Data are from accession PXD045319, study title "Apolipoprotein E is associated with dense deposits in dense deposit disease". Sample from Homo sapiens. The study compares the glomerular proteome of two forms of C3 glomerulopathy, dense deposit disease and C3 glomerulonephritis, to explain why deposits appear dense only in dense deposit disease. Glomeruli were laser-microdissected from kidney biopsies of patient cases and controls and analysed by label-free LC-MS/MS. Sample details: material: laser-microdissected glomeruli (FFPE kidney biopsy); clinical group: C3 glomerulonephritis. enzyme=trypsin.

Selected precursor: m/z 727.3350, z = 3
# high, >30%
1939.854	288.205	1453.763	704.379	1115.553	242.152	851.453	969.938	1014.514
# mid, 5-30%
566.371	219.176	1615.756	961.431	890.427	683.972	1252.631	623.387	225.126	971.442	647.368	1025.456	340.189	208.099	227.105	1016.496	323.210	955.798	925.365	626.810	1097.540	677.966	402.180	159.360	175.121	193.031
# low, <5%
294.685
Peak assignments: {"175.121": "y1 +R", "288.205": "y2 +L", "647.368": "y5 +PFD", "704.379": "y6 +G", "851.453": "y7 +F", "1014.514": "y8 +Y", "1115.553": "y9 +T", "1252.631": "y10 +H", "626.810": "y10(2+)", "1615.756": "y13 +SFE", "969.938": "y15(2+) +C[Carbamidomethyl]Y", "242.152": "b2 +LQ", "402.180": "b3 +C[Carbamidomethyl]", "1097.540": "y9-H2O", "961.431": "y15-NH3(2+)", "1025.456": "y16-NH3(2+)", "225.126": "b2-NH3"}
Leading candidate: LQC[Carbamidomethyl]YSFEHTYFGPFDLR (confident, 99%)
Modifications: carbamidomethylation on C3; Elemental formula: C102H138N24O28S; Error: -0.1 ppm; Intensity explained: 57%; Bond coverage: 11 of 16; Protein match: Ly6/PLAUR domain-containing protein 5 (LYPD5, Q6UWN5); Observed mass: 2178.983 Da; Residues the ladder does not order: L1-Q2, S5-E7, P13-D15